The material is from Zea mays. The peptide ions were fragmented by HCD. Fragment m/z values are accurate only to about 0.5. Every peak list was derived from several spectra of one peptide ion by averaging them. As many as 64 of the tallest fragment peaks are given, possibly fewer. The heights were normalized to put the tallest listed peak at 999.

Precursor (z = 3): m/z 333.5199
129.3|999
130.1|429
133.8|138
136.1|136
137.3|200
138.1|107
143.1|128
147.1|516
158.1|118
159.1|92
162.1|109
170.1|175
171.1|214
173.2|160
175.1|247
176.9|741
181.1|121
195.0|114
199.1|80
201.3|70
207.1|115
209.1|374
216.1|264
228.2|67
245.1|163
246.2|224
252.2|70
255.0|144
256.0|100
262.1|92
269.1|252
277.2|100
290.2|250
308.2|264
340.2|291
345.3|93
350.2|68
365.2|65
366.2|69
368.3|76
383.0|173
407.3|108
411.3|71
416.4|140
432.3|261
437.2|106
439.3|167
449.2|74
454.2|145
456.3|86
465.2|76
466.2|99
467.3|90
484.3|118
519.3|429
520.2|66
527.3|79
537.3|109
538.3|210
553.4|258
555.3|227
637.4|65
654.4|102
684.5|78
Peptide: VTNMHAVVK [0.99]
Formula: C43H75N13O12S | Share of listed intensity explained: 20% | Backbone bonds with an ion: 7 of 8
Labelled peaks: y1 147.1, y4++ 209.1, y5 553.4, y2 246.2, a2 or y3++ 173.2, y4 416.4, b6 654.4, y5++ 277.2, y3 345.3, y6 684.5, b7-H2O++ 368.3, b2 201.3, y2-H2O 228.2